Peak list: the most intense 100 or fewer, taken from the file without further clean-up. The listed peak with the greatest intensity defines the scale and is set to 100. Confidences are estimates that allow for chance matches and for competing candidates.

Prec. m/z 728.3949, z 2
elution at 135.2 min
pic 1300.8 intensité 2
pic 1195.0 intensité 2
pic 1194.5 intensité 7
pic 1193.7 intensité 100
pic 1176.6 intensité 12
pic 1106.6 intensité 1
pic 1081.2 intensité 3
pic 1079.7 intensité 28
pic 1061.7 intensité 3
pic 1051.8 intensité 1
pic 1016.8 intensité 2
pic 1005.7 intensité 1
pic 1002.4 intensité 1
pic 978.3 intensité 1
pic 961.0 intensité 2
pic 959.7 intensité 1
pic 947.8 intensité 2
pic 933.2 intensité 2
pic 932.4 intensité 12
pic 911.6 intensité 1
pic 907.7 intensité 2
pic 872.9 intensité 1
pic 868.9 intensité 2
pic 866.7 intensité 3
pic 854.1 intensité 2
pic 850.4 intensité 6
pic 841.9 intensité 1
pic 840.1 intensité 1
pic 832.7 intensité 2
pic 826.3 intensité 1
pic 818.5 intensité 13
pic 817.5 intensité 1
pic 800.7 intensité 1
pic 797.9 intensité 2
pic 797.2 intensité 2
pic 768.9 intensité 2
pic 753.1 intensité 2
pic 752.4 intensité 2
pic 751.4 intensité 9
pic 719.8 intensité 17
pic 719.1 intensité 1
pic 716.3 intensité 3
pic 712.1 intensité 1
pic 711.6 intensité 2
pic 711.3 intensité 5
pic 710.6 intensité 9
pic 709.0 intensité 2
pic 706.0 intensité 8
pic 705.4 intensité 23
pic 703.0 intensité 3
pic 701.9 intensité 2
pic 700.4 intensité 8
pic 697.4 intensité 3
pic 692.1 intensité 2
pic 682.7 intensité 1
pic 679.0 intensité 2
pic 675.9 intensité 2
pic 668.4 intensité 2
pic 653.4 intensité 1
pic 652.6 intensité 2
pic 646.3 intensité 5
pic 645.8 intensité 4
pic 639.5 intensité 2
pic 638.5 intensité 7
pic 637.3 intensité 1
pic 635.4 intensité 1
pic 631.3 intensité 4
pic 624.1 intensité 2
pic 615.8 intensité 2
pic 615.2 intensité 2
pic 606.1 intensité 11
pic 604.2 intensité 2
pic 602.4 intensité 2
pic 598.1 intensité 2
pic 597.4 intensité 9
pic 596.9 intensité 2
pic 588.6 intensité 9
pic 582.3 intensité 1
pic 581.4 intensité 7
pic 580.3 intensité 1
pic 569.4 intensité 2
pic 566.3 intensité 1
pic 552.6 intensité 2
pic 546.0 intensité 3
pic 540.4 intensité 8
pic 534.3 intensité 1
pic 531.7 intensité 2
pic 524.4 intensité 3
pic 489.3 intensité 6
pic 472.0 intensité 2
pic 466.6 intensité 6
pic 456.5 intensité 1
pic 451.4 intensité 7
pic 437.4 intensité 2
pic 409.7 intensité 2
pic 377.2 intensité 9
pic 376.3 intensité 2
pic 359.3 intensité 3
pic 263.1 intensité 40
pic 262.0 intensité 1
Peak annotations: y2 at 263.1, y3 at 377.2, y6 at 751.4, y7 at 850.4, b4 at 705.4, b5 at 818.5, b7 at 1079.7, b8 at 1193.7, b2-H2O at 489.3, b7-H2O at 1061.7, b8-NH3 at 1176.6, b6 or y8-NH3 at 932.4, y6 13C at 752.4
Possible peptides:
1. (+304.21)-DSVVLNFNPF (very high, 99%)
Modifications: a TMTpro tag on the N-terminus | Monoisotopic mass: 1454.7730 Da | Intensity explained: 50% | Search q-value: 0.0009 | Source protein: Carnitine O-palmitoyltransferase 2, mitochondrial (Cpt2, P52825) | Precursor neutral mass: 1454.775 Da | Termini: one end was not made by the enzyme

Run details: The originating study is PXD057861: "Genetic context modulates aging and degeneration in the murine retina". Biological source: Mus musculus. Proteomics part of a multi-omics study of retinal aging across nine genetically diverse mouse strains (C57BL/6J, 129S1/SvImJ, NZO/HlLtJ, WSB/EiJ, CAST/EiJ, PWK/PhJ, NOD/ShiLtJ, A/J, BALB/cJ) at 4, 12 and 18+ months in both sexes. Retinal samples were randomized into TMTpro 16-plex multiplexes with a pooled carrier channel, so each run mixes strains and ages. Recorded for this sample: material: retina; mixed conditions: nine mouse strains at 4, 12 and 18 months, both sexes, plus pooled carrier channel. The digestion used trypsin. Tandem mass spectra were obtained on Orbitrap Eclipse by means of CID fragmentation. MS2 resolution: low (0.5 m/z tolerance).